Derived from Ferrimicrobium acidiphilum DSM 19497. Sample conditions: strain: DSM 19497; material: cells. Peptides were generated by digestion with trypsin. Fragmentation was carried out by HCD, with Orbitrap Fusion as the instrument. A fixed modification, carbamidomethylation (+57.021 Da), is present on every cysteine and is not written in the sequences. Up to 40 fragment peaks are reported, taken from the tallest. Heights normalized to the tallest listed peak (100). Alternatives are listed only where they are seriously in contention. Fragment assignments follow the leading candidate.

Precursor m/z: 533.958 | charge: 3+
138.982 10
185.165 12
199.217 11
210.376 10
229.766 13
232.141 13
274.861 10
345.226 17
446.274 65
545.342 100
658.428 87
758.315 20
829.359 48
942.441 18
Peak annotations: y2 232.141; y3 345.226; y4 446.274; y5 545.342; y6 658.428; b7 758.315; b8 829.359; b9 942.441
Candidate peptides:
1. LQ(deam)EDGVDALLVTLGR, probability 90%
Theoretical neutral mass: 1598.8516 Da; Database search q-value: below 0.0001; Neutral mass: 1598.852 Da; Residues the ladder does not order: L1-D7, G14-R15